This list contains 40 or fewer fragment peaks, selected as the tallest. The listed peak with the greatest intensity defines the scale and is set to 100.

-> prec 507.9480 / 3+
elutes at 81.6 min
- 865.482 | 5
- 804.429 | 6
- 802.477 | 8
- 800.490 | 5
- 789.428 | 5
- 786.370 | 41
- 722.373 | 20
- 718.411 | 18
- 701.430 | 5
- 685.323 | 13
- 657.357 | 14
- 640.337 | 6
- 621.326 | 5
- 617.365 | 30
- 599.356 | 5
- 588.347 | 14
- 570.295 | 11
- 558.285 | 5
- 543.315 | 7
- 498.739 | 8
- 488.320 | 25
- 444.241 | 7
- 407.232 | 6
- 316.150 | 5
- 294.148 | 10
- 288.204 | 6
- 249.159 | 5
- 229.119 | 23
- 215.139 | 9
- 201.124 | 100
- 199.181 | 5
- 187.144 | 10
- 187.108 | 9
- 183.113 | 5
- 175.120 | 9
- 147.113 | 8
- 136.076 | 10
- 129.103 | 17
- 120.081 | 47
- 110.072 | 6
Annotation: immonium F at 120.081, y5 at 617.365, y4 at 488.320, y6 at 718.411, b6 at 657.357, y1 at 175.120, b5 at 543.315, b4 at 444.241, y2 at 288.204, b7 at 804.429, b6-NH3 at 640.337, y5-H2O at 599.356, y7 at 865.482
Peptide candidates:
1. KSVEVNFTESLLR	99%
Elemental formula: C67H112N18O22
Matched intensity: 34%
Bond coverage: 8 of 12
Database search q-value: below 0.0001
Source protein: Programmed cell death protein 10 (Pdcd10, Q8VE70)
Taxon: Mus musculus
Residues the ladder does not order: K1-E4, S10-L11
Probable second peptide in the scan: DVTLGSVLGR (2+, m/z 508.79): b3 at 316.150, y6 at 588.347, y7 at 701.430, y8 at 802.477

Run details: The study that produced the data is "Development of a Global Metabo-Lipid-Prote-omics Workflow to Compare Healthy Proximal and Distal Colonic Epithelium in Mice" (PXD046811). Organism: Mus musculus. The sample: genotype: wild type; health: healthy. Digestion: trypsin. Spectra from Q Exactive HF-X, fragmentation method HCD.